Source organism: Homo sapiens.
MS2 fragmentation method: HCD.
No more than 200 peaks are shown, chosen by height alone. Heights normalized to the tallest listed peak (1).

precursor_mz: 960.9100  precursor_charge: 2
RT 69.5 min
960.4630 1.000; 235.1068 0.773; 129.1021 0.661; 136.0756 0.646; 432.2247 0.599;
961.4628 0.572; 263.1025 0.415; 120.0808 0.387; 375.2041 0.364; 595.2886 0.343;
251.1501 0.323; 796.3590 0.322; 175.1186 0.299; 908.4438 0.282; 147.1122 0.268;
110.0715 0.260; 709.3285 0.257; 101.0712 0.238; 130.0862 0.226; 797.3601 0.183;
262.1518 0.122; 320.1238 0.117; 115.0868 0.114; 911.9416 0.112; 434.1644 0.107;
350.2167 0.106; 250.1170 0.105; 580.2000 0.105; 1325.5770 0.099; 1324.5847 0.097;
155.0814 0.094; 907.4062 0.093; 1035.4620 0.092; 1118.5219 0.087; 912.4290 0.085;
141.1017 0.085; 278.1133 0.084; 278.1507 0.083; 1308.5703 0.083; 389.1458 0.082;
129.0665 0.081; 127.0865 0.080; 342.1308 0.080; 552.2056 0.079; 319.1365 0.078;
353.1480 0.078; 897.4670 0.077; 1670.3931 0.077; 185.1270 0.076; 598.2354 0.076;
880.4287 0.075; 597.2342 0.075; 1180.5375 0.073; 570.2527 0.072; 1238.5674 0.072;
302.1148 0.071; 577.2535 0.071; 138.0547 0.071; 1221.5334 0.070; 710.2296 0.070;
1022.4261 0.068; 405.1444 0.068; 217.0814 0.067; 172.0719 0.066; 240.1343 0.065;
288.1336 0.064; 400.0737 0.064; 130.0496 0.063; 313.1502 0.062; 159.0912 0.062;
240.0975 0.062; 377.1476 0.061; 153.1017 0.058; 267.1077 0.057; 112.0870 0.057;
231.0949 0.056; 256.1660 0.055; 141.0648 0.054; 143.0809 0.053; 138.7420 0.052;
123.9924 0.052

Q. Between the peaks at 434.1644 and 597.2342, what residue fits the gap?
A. Here the gap is 163.0698, a match for tyrosine (Y) with its residue mass of 163.0633.

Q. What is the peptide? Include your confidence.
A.
  DFGNYSGQQQSNYGPMK (99%)

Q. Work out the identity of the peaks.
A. imm Q at 101.0712; imm F at 120.0808; internal GP-CO at 127.0865; y1-H2O at 129.1021; y1-NH3 at 130.0862; imm Y at 136.0756; y1 at 147.1122; internal GP at 155.0814; internal GN at 172.0719; a2 at 235.1068; internal NY-CO at 250.1170; b2 at 263.1025; internal NY at 278.1133; y2 at 278.1507; b3-H2O at 302.1148; internal FGN at 319.1365; b3 at 320.1238; y3 at 375.2041; y4 at 432.2247; b4 at 434.1644; b5-NH3 at 580.2000; y5 at 595.2886; b5 at 597.2342; y6 at 709.3285; y7 at 796.3590; y7 isotope at 797.3601; y8-NH3 at 907.4062; y9-NH3 at 1035.4620; y10 at 1180.5375; y12 at 1324.5847; y12 isotope at 1325.5770

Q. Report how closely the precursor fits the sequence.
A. The theoretical value, m/z 960.9127, yields a relative error of -2.8 ppm.

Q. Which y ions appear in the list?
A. y1, y2, y3, y4, y5, y6, y7, y10 and y12.